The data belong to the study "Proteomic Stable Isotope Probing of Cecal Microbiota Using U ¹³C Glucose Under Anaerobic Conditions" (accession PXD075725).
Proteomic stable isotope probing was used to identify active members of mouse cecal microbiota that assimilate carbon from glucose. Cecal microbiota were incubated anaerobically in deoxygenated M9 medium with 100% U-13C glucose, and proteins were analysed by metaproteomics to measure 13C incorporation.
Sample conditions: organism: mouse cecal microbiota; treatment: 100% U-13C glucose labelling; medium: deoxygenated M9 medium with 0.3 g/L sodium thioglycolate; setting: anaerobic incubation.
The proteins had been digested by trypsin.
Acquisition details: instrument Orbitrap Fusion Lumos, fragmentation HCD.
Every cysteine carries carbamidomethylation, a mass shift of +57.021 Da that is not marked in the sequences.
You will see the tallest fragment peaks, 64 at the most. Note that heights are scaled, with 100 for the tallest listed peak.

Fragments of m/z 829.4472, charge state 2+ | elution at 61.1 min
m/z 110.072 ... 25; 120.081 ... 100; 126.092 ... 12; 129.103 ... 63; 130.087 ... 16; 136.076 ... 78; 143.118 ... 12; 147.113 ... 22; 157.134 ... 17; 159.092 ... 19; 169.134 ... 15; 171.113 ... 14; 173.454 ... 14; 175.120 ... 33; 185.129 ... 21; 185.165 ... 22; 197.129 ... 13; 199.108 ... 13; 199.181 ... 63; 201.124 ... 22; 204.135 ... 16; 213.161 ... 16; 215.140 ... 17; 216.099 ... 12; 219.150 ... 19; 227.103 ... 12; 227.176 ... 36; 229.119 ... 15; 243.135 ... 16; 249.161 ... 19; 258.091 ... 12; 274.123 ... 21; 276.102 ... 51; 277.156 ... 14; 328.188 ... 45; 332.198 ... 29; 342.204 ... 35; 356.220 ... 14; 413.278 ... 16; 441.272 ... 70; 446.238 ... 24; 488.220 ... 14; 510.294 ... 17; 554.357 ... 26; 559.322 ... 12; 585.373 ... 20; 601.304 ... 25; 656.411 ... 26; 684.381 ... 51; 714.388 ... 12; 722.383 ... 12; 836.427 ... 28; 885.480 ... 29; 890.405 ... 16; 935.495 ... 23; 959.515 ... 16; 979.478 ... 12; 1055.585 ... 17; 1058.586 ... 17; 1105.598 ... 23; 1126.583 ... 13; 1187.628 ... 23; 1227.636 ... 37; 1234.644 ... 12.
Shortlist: {"LAFVGDGINDAPVLTR": 0.99}
PTMs: none
Calculated mass: 1656.8835 Da
Error: -2.2 ppm
Matched intensity: 21%
Bonds covered: 8 of 15
Order taken from the database: L1-A2, G5-D6, G7-I8, N9-D10, P12-T15
Fragment assignments:
m/z 110.072 ... 25 "?"; 120.081 ... 100 "immonium F"; 126.092 ... 12 "?"; 129.103 ... 63 "?"; 130.087 ... 16 "?"; 136.076 ... 78 "?"; 143.118 ... 12 "?"; 147.113 ... 22 "?"; 157.134 ... 17 "a2+"; 159.092 ... 19 "?"; 169.134 ... 15 "?"; 171.113 ... 14 "?"; 173.454 ... 14 "?"; 175.120 ... 33 "y1+"; 185.129 ... 21 "b2+"; 185.165 ... 22 "?"; 197.129 ... 13 "?"; 199.108 ... 13 "?"; 199.181 ... 63 "?"; 201.124 ... 22 "?"; 204.135 ... 16 "?"; 213.161 ... 16 "?"; 215.140 ... 17 "?"; 216.099 ... 12 "?"; 219.150 ... 19 "?"; 227.103 ... 12 "?"; 227.176 ... 36 "?"; 229.119 ... 15 "?"; 243.135 ... 16 "?"; 249.161 ... 19 "?"; 258.091 ... 12 "?"; 274.123 ... 21 "?"; 276.102 ... 51 "?"; 277.156 ... 14 "?"; 328.188 ... 45 "?"; 332.198 ... 29 "b3+"; 342.204 ... 35 "?"; 356.220 ... 14 "?"; 413.278 ... 16 "?"; 441.272 ... 70 "?"; 446.238 ... 24 "?"; 488.220 ... 14 "?"; 510.294 ... 17 "?"; 554.357 ... 26 "?"; 559.322 ... 12 "?"; 585.373 ... 20 "y5+"; 601.304 ... 25 "?"; 656.411 ... 26 "y6+"; 684.381 ... 51 "?"; 714.388 ... 12 "?"; 722.383 ... 12 "?"; 836.427 ... 28 "?"; 885.480 ... 29 "y8+"; 890.405 ... 16 "?"; 935.495 ... 23 "?"; 959.515 ... 16 "?"; 979.478 ... 12 "?"; 1055.585 ... 17 "y10+"; 1058.586 ... 17 "?"; 1105.598 ... 23 "?"; 1126.583 ... 13 "?"; 1187.628 ... 23 "?"; 1227.636 ... 37 "y12+"; 1234.644 ... 12 "?".